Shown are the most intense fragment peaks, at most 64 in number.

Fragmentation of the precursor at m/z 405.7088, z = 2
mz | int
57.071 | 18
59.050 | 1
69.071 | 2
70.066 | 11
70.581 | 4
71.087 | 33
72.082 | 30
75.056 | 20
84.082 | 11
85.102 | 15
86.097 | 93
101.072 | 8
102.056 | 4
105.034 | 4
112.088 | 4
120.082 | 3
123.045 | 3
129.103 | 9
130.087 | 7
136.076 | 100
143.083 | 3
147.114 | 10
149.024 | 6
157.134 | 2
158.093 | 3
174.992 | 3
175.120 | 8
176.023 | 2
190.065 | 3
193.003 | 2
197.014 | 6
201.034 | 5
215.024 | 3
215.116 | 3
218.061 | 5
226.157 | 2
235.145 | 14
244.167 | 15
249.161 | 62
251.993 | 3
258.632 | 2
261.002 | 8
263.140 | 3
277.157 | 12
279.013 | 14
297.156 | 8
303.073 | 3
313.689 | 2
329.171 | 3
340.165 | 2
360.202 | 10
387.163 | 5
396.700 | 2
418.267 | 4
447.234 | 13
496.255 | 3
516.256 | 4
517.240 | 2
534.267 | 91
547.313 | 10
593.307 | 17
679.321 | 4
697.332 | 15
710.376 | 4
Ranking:
* LYSSGAGR | 99%
Calculated mass: 809.4032 Da | Intensity explained: 55% | Backbone bonds with an ion: 5 of 7 | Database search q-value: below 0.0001 | Precursor neutral mass: 809.403 Da | Order not shown by the fragments: G5-G7
Assigned peaks: Y immonium = 136.08 | L/I immonium = 86.10 | y_6+ = 534.27 | a_2+ = 249.16 | y_7+ = 697.33 | y_5+ = 447.23 | b_2+ = 277.16 | y_4+ = 360.20 | y_1+ = 175.12 | y_7-H2O+ = 679.32 | y_6-H2O+ = 516.26 | R-NH3 immonium = 112.09 | y_1-NH3+ = 158.09 | y_2-NH3+ = 215.12 | y_7-H2O++ = 340.17 | y_6-H2O++ = 258.63 | y_6-NH3+ = 517.24

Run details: Proteins were digested with trypsin. What were the spectra measured on? Q Exactive.